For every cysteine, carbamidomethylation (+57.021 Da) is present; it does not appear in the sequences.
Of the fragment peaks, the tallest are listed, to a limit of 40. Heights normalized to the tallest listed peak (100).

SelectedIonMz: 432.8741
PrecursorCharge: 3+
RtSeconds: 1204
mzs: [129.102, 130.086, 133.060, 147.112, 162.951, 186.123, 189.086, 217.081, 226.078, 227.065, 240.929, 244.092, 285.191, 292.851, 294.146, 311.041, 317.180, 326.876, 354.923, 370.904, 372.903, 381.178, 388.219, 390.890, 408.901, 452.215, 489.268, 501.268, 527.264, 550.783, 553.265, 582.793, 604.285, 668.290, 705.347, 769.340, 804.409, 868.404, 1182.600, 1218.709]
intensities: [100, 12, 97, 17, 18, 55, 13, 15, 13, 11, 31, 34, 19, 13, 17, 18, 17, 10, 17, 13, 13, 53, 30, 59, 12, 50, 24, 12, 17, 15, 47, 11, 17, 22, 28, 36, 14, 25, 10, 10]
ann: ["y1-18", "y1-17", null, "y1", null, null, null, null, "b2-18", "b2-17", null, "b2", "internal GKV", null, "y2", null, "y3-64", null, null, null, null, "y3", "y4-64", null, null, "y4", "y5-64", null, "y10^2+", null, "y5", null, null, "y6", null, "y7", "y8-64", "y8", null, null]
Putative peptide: DQGKVTDTASM(+15.99)K
ID confidence: 99%
Also possible: none found
PTMs: oxidation on M11 | Calculated mass: 1295.6027 Da | Error: -1.7 ppm | Protein: Phospholipase B-like 1 (PLBD1, Q6P4A8)

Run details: The analysed material came from Homo sapiens. Peptides were generated by digestion with trypsin. Peptide fragmentation: HCD.